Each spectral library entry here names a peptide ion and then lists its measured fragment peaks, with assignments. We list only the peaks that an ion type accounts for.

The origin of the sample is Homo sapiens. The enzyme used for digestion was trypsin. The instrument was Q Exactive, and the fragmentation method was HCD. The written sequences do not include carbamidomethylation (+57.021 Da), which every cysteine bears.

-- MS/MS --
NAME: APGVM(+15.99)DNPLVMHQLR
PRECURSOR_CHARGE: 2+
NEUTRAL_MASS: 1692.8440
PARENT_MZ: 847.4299
# m/z|RelativeIntensity|assignment
141.10|131|a2
155.08|71|int. PG
169.10|99|b2
175.12|110|y1
226.12|146|b3
254.15|91|int. PGV
288.20|53|y2
297.19|271|a4
325.19|138|b4
377.11|37|int. M(+15.99)DN
401.18|98|int. PGVM(+15.99)
416.26|129|y3
472.22|60|b5
497.29|46|y8 2+
516.21|103|int. PGVM(+15.99)D
553.32|240|y4
587.25|88|b6
630.25|51|int. PGVM(+15.99)DN
637.29|50|b7-CH4SO
684.26|36|b7-NH3
684.36|464|y5
779.91|199|y14-CH4SO 2+
783.43|236|y6
811.91|365|y14 2+
815.43|376|p-CH4SO 2+
896.51|99|y7
976.54|43|y8-NH3
993.56|999|y8
1010.50|41|b10
1090.58|37|y9-NH3
1107.61|385|y9
1222.63|304|y10
1305.67|347|y11-CH4SO
1369.67|198|y11
1461.76|144|y13-CH4SO
1525.76|115|y13
Certainty: near certain, 99%

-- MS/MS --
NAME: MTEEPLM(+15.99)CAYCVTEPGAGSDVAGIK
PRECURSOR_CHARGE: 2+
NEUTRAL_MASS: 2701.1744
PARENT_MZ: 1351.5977
# m/z|RelativeIntensity|assignment
147.11|30|y1
211.14|19|int. PL
215.08|20|b2-H2O
233.10|20|b2
259.09|21|int. EE
317.22|79|y3
344.13|35|b3-H2O
358.18|119|int. PLM(+15.99)
360.14|24|int. TEE
362.14|23|b3
379.11|22|int. M(+15.99)CA
388.25|85|y4
485.20|37|int. PGAGSD
487.32|85|y5
491.18|46|b4
518.21|42|int. PLM(+15.99)C
589.25|70|int. PLM(+15.99)CA
602.35|31|y6
689.38|31|y7
701.32|32|b6
746.40|110|y8
752.31|79|int. PLM(+15.99)CAY
784.35|24|b7-CH4SO
817.44|36|y9
848.35|61|b7
874.46|46|y10
953.50|31|y11-H2O
971.51|999|y11
1008.38|26|b8
1015.42|21|b9-CH4SO
1074.51|31|y21-CH4SO 2+
1079.42|43|b9
1082.55|49|y12-H2O
1100.56|115|y12
1106.51|78|y21 2+
1178.49|19|b10-CH4SO
1201.60|273|y13
1224.48|24|b10-H2O
1242.49|53|b10
1300.67|111|y14
1402.51|20|b11
1460.70|158|y15
1623.77|114|y16
1694.80|54|y17
1854.84|60|y18
Certainty: near certain, 99%